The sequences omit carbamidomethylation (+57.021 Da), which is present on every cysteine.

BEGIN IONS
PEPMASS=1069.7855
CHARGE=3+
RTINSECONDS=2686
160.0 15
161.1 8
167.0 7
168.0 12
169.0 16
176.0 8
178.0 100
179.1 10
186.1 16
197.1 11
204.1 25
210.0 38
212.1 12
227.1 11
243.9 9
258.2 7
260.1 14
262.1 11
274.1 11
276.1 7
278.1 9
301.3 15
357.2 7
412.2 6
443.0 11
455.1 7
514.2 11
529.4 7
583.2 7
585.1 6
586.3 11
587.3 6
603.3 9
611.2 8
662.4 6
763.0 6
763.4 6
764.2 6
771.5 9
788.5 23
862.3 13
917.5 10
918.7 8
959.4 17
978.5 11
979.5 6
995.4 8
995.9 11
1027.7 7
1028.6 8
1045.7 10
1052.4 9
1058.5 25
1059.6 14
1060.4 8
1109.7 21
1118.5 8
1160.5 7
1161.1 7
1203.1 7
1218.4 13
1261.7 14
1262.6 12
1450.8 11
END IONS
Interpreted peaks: y_3 +GPK (301.3), y_5 +VE (529.4), y_6 +G (586.3), y_8 +TT (788.5), y_9 +E (917.5), y_10 +Q (1045.7), y_11 +D (1160.5), y_12 +T (1261.7), y_19(2+) (995.9), b_2 +VP (197.1), b_7 (862.3), b_8 +P (959.4), b_9 +V (1058.5), b_10 +C (1218.4), y_4-18 (412.2), y_8-17 (771.5), y_10-17 (1028.6), b_9 13C (1059.6), y_12 13C (1262.6)
First choice: VPTDECCPVCPEGQESTTDQETTGVEGPK
Certainty: confident
Other candidates: -
Mods: only the fixed ones
Chemical formula: C128H203N35O55S3
Theoretical neutral mass: 3206.3326 Da
Matched intensity: 30%
Bonds covered: 13 of 28
Measured neutral mass: 3206.335 Da

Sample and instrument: The proteins had been digested by trypsin. The spectra were recorded with HCD fragmentation. Fragments were measured at unit resolution, so match them within 0.5 m/z.